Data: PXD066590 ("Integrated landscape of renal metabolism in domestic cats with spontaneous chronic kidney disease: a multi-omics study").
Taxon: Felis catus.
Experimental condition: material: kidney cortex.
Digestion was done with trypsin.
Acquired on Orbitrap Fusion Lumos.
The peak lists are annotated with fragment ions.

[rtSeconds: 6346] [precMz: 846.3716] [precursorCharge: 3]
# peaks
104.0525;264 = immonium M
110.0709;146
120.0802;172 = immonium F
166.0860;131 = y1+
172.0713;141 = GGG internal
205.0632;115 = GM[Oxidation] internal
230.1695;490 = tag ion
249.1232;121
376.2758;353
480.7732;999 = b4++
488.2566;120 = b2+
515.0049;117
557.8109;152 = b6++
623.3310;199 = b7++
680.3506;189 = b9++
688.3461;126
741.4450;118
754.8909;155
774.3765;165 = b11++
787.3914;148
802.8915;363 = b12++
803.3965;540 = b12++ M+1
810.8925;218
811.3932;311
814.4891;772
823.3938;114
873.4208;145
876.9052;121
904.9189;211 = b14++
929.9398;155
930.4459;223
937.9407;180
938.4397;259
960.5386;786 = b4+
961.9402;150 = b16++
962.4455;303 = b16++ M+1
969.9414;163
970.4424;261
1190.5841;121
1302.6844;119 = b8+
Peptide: [TMT6plex]-EEK[TMT6plex]DPGMGGMGGM[Oxidation]GGGM[Oxidation]GGGMF
Assignment confidence: 40%
Other contenders: [TMT6plex]-EEK[TMT6plex]DPGMGGMGGM[Oxidation]GGGMGGGM[Oxidation]F, 30%; [TMT6plex]-EEK[TMT6plex]DPGMGGM[Oxidation]GGMGGGM[Oxidation]GGGMF, 10%; [TMT6plex]-EEK[TMT6plex]DPGMGGM[Oxidation]GGMGGGMGGGM[Oxidation]F, 10%
Protein's organism: Felis catus